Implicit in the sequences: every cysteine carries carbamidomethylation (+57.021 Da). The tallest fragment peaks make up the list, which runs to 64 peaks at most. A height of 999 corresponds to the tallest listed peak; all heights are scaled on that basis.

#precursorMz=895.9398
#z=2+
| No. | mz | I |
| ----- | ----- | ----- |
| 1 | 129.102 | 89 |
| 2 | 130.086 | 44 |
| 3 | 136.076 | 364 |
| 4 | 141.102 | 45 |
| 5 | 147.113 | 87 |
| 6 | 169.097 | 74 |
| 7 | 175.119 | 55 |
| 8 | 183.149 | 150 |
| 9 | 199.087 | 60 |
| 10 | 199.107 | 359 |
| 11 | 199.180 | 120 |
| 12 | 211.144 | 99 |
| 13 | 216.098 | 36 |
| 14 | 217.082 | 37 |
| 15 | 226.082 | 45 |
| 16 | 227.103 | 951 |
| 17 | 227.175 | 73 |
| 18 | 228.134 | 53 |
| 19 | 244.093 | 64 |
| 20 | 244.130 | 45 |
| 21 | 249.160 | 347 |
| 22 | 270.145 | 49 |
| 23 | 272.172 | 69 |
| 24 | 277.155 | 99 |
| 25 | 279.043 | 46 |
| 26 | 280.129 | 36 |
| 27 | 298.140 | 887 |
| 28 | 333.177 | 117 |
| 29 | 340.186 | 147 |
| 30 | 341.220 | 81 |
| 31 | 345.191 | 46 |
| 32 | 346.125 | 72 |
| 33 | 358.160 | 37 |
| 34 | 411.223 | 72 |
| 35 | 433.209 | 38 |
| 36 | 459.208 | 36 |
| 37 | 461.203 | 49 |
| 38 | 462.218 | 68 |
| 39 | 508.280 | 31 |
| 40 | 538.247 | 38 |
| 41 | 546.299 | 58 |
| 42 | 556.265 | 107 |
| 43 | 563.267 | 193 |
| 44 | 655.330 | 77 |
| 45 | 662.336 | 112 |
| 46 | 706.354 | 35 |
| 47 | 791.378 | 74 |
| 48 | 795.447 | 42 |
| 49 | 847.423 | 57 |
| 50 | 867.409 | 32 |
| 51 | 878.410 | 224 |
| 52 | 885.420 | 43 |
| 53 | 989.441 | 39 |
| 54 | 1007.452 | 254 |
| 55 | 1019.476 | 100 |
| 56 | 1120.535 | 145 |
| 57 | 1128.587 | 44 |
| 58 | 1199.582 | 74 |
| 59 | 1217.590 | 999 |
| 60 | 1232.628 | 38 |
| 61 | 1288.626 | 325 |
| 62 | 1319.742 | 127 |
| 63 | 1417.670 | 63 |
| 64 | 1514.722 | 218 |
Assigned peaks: 1217.590 (y11+) | 227.103 (int(PE)) | 298.140 (int(PEA)) | 136.076 (imm(Y)) | 199.107 (int(PE-CO)) | 249.160 (a2+) | 1288.626 (y12+) | 1007.452 (y9+) | 878.410 (y8+) | 1514.722 (y14+) | 563.267 (y5+) | 183.149 (int(LP-CO)) | 340.186 (int(LPE)) | 1120.535 (y10+) | 333.177 (y3+) | 662.336 (y6+) | 556.265 (int(PIESE)) | 211.144 (int(LP)) | 277.155 (b2+) | 129.102 (y1-H2O+) | 147.113 (y1+) | 655.330 (int(PIESEV)) | 1199.582 (y11-H2O+) | 169.097 (int(AP)) | 791.378 (y7+) | 346.125 (int(ESE)) | 411.223 (int(LPEA)) | 462.218 (y4+) | 1417.670 (y13+) | 141.102 (int(AP-CO)) | 130.086 (y1-NH3+) | 989.441 (y9-H2O+) | 217.082 (int(ES)) | 459.208 (int(IESE)) | 280.129 (int(PEA-H2O)) | 508.280 (int(PEAPI))
Putative IDs:
1. YLPEAPIESEVTEGEK 99%
Calculated mass: 1789.8622 Da
Intensity explained: 82%
Backbone bonds with an ion: 13 of 15
Order not shown by the fragments: Y1-L2, G14-E15

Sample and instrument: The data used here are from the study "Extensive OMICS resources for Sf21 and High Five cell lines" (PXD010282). Organisms in this study: Spodoptera frugiperda and Trichoplusia ni. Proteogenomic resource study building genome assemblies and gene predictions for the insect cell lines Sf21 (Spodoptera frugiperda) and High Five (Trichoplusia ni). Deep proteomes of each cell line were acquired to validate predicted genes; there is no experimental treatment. Sample conditions: strain: Sf21; material: cells; extract: tryptic peptides, high pH reversed-phase prefractionated; method: MaxQuant Andromeda peak list, HCD FTMS. The digest was prepared with trypsin. Note that fragments of known charge are reported as if singly charged.